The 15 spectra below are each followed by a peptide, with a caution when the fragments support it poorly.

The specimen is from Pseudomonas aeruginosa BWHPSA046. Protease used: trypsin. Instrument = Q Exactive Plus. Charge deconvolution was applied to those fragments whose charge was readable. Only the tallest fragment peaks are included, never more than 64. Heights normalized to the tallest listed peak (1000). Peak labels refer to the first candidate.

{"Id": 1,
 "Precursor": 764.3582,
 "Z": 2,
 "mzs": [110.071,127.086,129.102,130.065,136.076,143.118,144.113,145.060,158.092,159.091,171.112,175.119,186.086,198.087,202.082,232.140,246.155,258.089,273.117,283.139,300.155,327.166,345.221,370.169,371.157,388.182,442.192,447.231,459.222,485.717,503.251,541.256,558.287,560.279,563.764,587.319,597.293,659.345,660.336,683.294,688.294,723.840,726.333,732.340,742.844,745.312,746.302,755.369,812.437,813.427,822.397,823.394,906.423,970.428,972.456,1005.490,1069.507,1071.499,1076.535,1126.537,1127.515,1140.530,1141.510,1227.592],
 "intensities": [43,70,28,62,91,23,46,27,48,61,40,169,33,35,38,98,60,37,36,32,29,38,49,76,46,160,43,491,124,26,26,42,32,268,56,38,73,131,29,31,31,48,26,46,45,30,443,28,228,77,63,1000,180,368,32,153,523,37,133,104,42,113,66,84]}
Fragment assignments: y1 +R (175.119), y2 +A (246.155), y5 +STY (597.293), y6 +E (726.333), y7 +P (823.394), y8 +M(+15.99) (970.428), y8++ (485.717), y9 +V (1069.507), y10 +A (1140.530), b3 +DTK(+43.01) (388.182), b4 +A (459.222), b5 +V (558.287), y1-NH3 (158.092), y10-CH4SO (1076.535), b3-H2O (370.169), b3-NH3 (371.157), b4-NH3 (442.192), b5-NH3 (541.256), b6-NH3 (688.294), internal AV-CO (143.118), internal AV (171.112), immonium Y (136.076)
Peptide: DTK(+43.01)AVM(+15.99)PESTYAR
Confidence: 0.90

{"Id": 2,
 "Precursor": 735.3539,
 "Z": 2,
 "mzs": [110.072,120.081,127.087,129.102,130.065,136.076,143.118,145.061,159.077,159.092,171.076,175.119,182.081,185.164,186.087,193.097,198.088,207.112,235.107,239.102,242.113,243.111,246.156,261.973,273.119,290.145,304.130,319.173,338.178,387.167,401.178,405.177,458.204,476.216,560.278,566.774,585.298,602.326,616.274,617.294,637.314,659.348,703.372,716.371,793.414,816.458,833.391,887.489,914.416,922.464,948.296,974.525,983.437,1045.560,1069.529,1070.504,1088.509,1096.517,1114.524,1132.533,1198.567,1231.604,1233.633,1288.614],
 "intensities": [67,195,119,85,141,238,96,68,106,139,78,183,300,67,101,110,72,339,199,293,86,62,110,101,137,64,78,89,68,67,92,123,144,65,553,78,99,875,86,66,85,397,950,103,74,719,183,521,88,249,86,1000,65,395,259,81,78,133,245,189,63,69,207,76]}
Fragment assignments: y1 +Y (182.081), y2 +G (239.102), y6 (637.314), y7 +R (793.414), y8 +E (922.464), y9 +F (1069.529), b2 +TG (159.077), b3 +N (273.119), b4 +Q (401.178), b7 +FER (833.391), b10 +PTT (1132.533), b10++ (566.774), b11 +V (1231.604), b12 +G (1288.614), b10-H2O (1114.524), internal QFE-H2O (387.167), internal QFE (405.177), immonium F (120.081), immonium Y (136.076)
Peptide: TGNQFERPTTVGY
Confidence: 0.99

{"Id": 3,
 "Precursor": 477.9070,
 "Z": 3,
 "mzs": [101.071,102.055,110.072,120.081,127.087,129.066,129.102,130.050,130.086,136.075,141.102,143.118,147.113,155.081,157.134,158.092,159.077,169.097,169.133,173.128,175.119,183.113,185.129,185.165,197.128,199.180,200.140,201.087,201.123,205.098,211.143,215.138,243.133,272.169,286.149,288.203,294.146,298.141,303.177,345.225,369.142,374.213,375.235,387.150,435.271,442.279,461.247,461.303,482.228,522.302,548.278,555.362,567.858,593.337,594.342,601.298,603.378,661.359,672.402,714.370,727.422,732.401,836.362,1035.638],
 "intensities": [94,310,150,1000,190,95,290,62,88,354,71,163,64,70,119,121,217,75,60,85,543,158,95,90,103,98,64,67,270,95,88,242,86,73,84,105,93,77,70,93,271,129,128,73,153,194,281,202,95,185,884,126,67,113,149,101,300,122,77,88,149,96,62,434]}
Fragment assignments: y1 +R (175.119), y2 +Q (303.177), y3 +A (374.213), y4 +S (461.247), y5 +S (548.278), y6 +L (661.359), y7 +A (732.401), b2 +EA (201.087), b3 +E(+57.02) (387.150), y1-NH3 (158.092), y2-NH3 (286.149), b3-H2O (369.142), b4-H2O (482.228), a1 (102.055), immonium Q (101.071)
Peptide: EAE(+57.02)LAEALSSAQR
Confidence: 0.70

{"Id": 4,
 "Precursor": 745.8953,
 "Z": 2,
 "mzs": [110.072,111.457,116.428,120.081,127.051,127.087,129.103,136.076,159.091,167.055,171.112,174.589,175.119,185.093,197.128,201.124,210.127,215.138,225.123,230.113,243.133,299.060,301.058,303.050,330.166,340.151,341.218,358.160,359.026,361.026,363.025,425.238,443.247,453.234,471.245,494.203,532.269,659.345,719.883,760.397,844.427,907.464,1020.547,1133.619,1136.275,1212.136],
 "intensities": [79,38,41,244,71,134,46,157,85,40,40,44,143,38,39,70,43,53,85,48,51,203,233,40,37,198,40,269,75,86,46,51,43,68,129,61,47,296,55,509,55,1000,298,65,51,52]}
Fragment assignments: y1 +R (175.119), y6 (659.345), y7 +T (760.397), y8 +F (907.464), y9 +L (1020.547), y10 +L (1133.619), b2 +EL (243.133), b3 +D (358.160), b4 +L (471.245), b2-H2O (225.123), b3-H2O (340.151), b4-H2O (453.234), a2 (215.138), a3 (330.166), a4 (443.247), internal GL (171.112), immonium F (120.081)
Peptide: ELDLLFTGLD(+57.02)AAR
Confidence: 0.70

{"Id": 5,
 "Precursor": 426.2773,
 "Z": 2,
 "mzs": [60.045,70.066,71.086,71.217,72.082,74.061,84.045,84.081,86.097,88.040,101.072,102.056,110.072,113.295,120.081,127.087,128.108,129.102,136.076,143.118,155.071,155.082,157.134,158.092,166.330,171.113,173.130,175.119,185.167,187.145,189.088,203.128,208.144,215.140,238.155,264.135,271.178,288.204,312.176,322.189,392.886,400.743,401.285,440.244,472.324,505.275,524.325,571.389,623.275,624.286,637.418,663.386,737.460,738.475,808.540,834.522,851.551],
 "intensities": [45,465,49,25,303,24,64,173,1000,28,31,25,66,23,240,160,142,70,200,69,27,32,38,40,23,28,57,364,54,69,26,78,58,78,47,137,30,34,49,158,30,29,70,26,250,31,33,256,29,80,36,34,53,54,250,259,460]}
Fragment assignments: y1 +R (175.119), y2 +H (312.176), y4 +VI (524.325), y5 +L (637.418), y6 +T (738.475), b2 +LT (215.140), y1-NH3 (158.092), a2 (187.145), prec (851.551), immonium V (72.082), immonium T (74.061), immonium L/I (86.097), immonium H (110.072)
Peptide: LTLVIHR
Confidence: 0.70

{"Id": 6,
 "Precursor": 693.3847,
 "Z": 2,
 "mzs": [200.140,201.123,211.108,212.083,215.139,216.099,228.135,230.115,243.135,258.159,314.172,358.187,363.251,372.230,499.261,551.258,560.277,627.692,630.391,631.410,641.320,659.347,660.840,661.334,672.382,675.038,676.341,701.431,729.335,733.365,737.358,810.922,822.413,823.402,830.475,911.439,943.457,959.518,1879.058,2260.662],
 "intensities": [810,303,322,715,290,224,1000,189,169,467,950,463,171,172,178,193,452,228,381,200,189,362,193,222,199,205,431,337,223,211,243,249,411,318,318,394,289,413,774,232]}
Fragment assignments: y5 (630.391), y6 +A (701.431), y7 +E (830.475), y8 +E (959.518), b3 +LAE (314.172), y2-H2O (200.140), y2-NH3 (201.123)
Peptide: LAELEEALQK(+43.01)AK
Confidence: 0.25
Alternative assignments: LAELEEALQKAK(+43.01) [0.15]
The fragments leave the site open.

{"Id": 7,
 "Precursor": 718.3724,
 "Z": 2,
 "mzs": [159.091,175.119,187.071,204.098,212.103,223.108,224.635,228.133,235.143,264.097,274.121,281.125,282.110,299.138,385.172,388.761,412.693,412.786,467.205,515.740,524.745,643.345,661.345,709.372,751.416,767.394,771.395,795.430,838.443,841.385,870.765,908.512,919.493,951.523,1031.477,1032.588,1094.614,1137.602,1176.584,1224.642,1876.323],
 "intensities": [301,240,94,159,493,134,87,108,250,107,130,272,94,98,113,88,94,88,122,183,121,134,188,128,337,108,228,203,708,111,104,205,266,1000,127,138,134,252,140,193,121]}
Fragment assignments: y1 +R (175.119), y5 (751.416), y6 +S (838.443), y7 +L (951.523), y8 +W (1137.602), y9 +S (1224.642), y10++ +P (661.345), b2 +NP (212.103), b3 +S (299.138), b3-H2O (281.125), b3-NH3 (282.110), b4-H2O (467.205), prec-H2O++ (709.372), internal SW (274.121), immonium W (159.091)
Peptide: NPSWLSYEK(+43.01)LR
Confidence: 0.90

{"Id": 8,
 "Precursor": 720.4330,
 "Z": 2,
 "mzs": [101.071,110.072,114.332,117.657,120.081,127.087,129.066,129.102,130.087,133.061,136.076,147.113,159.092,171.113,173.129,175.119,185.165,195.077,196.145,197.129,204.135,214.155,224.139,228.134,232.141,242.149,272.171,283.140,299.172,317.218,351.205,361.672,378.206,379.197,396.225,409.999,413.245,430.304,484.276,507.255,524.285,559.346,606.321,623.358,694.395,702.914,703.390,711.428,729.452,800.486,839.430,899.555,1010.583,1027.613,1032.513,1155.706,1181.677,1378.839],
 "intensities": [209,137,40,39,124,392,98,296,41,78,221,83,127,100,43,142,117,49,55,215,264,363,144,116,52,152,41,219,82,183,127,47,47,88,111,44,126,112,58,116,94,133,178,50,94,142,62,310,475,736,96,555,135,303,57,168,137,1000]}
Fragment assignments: y1 +K (147.113), y2 +G (204.135), y3 +L (317.218), y4 +L (430.304), y5 +E (559.346), y7 +GI (729.452), y8 +A (800.486), y9 +V (899.555), y10 +Q (1027.613), b2 +QI (242.149), b3 +K(+43.01) (413.245), b6 +QVA (711.428), b9 +GIE (1010.583), y1-H2O (129.102), y1-NH3 (130.087), y11-NH3 (1181.677), b2-H2O (224.139), b3-NH3 (396.225), b4-NH3 (524.285), b5-NH3 (623.358), b6-NH3 (694.395), a1 (101.071), a2 (214.155), internal AG (129.066), internal VA (171.113), internal QV (228.134), internal QVA (299.172)
Peptide: QIK(+43.01)QVAGIELLGK
Confidence: 0.90

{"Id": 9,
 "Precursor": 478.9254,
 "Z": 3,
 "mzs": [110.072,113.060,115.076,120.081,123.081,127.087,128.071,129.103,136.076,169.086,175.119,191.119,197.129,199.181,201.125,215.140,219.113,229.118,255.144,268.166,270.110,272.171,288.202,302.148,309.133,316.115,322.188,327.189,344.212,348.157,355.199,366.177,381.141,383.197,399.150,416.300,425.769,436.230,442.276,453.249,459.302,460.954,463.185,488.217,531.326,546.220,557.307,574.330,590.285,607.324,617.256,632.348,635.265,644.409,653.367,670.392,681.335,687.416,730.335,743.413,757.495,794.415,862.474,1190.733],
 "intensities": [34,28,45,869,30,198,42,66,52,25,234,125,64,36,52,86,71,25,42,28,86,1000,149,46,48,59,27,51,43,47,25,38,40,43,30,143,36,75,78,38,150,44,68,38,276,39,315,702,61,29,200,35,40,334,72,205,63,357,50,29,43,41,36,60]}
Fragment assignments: y1 +R (175.119), y2 +L (288.202), y3 +K(+43.01) (459.302), y4 +D (574.330), y5 +L (687.416), y5++ (344.212), b2 +FA (219.113), b3 +E (348.157), b4 +D (463.185), b6 +AT (635.265), y3-NH3 (442.276), y4-NH3 (557.307), y5-NH3 (670.392), b6-H2O (617.256), b7-H2O (730.335), a2 (191.119), internal TL-H2O (197.129), internal LD-CO (201.125), internal TL (215.140), internal LD (229.118), internal AED (316.115), immonium F (120.081)
Peptide: FAEDATLLDK(+43.01)LR
Confidence: 0.90

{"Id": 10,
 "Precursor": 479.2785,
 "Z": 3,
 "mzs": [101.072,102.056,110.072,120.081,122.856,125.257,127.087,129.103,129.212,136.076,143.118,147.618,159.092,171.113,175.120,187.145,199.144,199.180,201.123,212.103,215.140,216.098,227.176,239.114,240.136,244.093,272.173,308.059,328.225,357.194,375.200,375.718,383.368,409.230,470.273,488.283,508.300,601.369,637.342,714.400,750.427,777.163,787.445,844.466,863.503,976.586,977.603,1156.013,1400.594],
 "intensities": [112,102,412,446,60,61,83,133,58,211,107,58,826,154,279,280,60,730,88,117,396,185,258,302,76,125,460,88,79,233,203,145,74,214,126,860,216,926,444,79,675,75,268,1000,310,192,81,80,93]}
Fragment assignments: y1 +R (175.120), y2 +P (272.173), y3 +H (409.230), y4 +V (508.300), y5 +E (637.342), y6 +L (750.427), y6++ (375.718), y7 +L (863.503), y8 +L (976.586), b2 +NE (244.093), a2 (216.098), internal TLL (328.225), immonium E (102.056), immonium H (110.072)
Peptide: NETLLLLEVHPR at M+2
Confidence: 0.99

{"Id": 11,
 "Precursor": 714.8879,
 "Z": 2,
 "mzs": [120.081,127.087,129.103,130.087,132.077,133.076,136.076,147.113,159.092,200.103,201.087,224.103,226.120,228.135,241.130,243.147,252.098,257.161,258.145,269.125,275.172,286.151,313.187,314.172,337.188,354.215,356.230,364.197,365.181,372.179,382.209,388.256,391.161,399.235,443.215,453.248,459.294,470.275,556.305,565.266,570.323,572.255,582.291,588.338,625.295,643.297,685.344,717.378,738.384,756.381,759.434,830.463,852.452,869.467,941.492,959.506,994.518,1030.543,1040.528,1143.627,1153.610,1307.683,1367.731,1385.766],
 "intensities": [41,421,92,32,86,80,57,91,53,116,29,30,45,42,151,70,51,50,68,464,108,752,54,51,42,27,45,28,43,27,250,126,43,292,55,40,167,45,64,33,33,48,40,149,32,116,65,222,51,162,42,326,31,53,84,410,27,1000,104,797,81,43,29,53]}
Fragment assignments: y1 +K (147.113), y2 +Q (275.172), y3 +L (388.256), y4 +A (459.294), y5 +E (588.338), y6 +E (717.378), y7 +L (830.463), y8 +E (959.506), y9 +A (1030.543), y10 +L (1143.627), b2 +NK(+43.01) (286.151), b3 +L (399.235), b4 +A (470.275), y1-H2O (129.103), y1-NH3 (130.087), y2-H2O (257.161), y2-NH3 (258.145), y5-H2O (570.323), y8-H2O (941.492), b2-NH3 (269.125), b3-NH3 (382.209), b4-NH3 (453.248), b5-NH3 (582.291), internal AE (201.087), internal ALQ (313.187), internal LAE (314.172), internal K(+43.01)LA (356.230), internal ELE (372.179), internal AELE (443.215)
Peptide: NK(+43.01)LAELEEALQK
Confidence: 0.90

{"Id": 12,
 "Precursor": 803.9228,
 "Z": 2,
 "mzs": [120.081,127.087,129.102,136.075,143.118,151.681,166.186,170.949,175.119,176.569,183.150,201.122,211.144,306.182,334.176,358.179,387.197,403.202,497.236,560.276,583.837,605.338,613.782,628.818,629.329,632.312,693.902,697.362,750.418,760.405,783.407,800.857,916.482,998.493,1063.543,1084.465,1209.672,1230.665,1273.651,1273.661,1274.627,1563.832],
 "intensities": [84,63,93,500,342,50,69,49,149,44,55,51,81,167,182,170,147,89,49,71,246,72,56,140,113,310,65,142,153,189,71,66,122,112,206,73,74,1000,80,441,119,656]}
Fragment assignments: none made
Peptide: no reliable match

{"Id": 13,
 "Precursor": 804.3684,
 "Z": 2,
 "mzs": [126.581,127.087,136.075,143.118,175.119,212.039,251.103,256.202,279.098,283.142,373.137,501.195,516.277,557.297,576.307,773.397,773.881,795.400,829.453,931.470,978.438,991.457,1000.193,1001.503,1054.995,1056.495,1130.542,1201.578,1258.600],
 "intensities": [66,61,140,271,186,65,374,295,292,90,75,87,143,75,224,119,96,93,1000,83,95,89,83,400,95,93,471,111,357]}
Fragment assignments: y1 +R (175.119), y5 (576.307), y8 +PGV (829.453), y9 +D(+57.02) (1001.503), y10 +E (1130.542), y11 +A (1201.578), y12 +G (1258.600), b2 +DY (279.098), a2 (251.103), internal AED(+57.02) (373.137), immonium Y (136.075)
Peptide: DYAGAED(+57.02)PGVQSVSR
Confidence: 0.75

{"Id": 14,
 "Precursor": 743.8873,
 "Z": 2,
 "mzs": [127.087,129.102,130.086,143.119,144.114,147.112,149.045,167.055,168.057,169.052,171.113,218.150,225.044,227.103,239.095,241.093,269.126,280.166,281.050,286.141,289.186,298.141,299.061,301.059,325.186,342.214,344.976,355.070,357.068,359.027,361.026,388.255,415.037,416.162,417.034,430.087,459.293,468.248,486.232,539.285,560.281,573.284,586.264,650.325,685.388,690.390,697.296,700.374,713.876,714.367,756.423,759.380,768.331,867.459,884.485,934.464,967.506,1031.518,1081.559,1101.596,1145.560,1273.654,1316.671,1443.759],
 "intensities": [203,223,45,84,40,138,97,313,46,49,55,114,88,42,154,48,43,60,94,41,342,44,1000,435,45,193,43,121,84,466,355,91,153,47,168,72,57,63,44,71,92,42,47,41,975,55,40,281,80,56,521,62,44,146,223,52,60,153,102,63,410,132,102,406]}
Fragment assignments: y1 +K (147.112), y2 +A (218.150), y3 +A (289.186), y4 +V (388.255), y5 +A (459.293), y7 +PE (685.388), y8 +A (756.423), y9 +Q (884.485), y10 +M(+15.99) (1031.518), y11 +N (1145.560), y11++ (573.284), y12 +K(+43.01) (1316.671), b2 +GL (171.113), b3 +K(+43.01) (342.214), y1-H2O (129.102), y1-NH3 (130.086), y9-NH3 (867.459), y11-CH4SO (1081.559), y12-NH3++ (650.325), b3-NH3 (325.186), b5-NH3 (586.264), a2 (143.119), internal APE (298.141), internal PEAVA (468.248), internal PEAVAA (539.285)
Peptide: GLK(+43.01)NM(+15.99)QAPEAVAAK
Confidence: 0.90

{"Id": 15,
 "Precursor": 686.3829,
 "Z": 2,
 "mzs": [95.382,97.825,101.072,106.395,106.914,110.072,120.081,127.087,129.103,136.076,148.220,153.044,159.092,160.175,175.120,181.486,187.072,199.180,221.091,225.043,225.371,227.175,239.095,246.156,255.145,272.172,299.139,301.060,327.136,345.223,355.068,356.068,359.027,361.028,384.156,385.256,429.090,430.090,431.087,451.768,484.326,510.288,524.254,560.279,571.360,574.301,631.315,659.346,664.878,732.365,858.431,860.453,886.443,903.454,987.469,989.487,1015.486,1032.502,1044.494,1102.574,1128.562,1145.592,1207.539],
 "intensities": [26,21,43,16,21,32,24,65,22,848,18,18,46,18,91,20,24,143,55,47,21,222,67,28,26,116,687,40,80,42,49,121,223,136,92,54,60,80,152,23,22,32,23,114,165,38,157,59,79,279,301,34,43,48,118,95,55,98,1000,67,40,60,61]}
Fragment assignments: y1 +R (175.120), y3 +GL (345.223), y6 +GGD (574.301), y7 +G (631.315), y8 +T (732.365), y9 +K(+43.01) (903.454), y10 +E (1032.502), y11 +I (1145.592), b2 +IL (227.175), y9-NH3 (886.443), y10-NH3 (1015.486), y11-NH3 (1128.562), a2 (199.180)
Peptide: ILIEK(+43.01)TGGGDGLR
Confidence: 0.90